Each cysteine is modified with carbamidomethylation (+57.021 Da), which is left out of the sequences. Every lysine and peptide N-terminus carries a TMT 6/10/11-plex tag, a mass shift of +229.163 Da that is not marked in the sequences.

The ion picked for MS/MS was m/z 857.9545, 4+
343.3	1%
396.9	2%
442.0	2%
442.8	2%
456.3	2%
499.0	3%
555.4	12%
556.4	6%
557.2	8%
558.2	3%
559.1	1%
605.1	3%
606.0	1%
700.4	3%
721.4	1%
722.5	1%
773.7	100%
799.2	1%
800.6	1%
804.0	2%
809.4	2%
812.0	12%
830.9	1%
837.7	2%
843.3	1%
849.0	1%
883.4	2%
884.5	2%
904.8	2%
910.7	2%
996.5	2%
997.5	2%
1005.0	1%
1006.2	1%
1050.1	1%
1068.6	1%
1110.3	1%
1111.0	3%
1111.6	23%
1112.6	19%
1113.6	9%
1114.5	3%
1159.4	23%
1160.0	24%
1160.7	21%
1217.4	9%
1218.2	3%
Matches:
* LLVPCALDPPNPNCYVCASKPEVTVR as its M+1 isotope (0.80)
* LLVPCALDPPN[Deamidated]PNCYVCASKPEVTVR (0.05)
The 1 Da shift has two readings: isotope or deamidation.
Protein: SUMO-activating enzyme subunit 2 (UBA2, Q9UBT2)
Position in protein: 428-453
Protein's organism: Homo sapiens
Neutral mass: 3427.789 Da (M+1 peak)
Peak assignments, taking the likeliest candidate: b7++ at 499.0 | b3 at 555.4 | y6 at 700.4 | y17++ at 1111.0 | b8 at 1111.6 | b8 M+1 at 1112.6 | y18++ at 1159.4

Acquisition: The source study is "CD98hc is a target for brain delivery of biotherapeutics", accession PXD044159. This sample is of Homo sapiens origin. Enzymatic digestion was performed using trypsin. Mass spectrometer Orbitrap Fusion, fragmentation CID. Low-resolution MS/MS; allow 0.5 m/z on fragment masses.